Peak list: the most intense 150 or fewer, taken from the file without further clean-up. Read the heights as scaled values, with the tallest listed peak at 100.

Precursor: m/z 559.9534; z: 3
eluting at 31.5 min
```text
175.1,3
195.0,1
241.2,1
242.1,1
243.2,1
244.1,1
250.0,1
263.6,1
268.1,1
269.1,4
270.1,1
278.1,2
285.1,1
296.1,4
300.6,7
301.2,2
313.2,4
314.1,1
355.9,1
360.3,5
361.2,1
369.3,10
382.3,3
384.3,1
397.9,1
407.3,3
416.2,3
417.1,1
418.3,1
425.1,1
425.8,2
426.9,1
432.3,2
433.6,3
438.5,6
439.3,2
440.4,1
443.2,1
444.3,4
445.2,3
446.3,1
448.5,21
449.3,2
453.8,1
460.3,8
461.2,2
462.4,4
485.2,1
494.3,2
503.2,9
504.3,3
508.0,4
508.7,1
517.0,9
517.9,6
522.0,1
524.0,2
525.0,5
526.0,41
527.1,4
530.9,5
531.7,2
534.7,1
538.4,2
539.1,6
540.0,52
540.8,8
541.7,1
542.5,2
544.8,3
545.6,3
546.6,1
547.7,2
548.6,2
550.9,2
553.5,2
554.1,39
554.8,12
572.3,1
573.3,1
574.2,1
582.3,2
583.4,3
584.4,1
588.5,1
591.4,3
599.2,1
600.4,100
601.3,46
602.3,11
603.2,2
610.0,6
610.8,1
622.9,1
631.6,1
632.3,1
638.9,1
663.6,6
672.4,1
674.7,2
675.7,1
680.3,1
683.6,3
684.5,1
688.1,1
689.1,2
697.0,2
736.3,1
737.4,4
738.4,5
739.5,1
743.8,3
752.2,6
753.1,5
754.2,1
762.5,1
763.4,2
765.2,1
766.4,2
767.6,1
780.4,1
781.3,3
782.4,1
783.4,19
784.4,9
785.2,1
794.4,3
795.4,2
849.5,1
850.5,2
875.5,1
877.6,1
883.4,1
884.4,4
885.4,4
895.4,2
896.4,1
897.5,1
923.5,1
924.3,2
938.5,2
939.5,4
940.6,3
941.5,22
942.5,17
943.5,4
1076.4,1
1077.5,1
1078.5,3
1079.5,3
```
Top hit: [Formyl]-QRFPPETGHPSLQR [probable]
Formula: C73H112N24O22
Precursor error: +0.0 ppm
Intensity explained: 55%
Bond coverage: 9 of 13
Protein match: Isthmin-1 (Ism1, A2ATD1)
Position in protein: 74-87
Protein's organism: Mus musculus
Precursor neutral mass: 1676.838 Da
Order not shown by the fragments: Q1-R2, P4-E6, L12-Q13
Labelled peaks:
ion	m/z
y1	175.1
b2	313.2
y6^2	369.3
y3	416.2
y3 isotope	417.1
y8^2	448.5
b3	460.3
b3 isotope	461.2
y4	503.2
y4 isotope	504.3
b9^2	540.0
p-18^3	554.1
y5-17	583.4
y5-17 isotope	584.4
y5	600.4
y5 isotope	601.3
y11^2	610.0
y6	737.4
b6	783.4
b6 isotope	784.4
y7	794.4
b7	884.4
y8	895.4
y8 isotope	896.4
b8	941.5
b8 isotope	942.5
b9	1078.5
b9 isotope	1079.5

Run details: Biological source: Mus musculus. Sample conditions: material: purified recombinant protein (ISM1-His); genotype: recombinant His-tagged Ism1; method: LC-MS, 6220 time-of-flight. enzyme=trypsin. These are CID spectra. Low-resolution MS/MS; allow 0.5 m/z on fragment masses.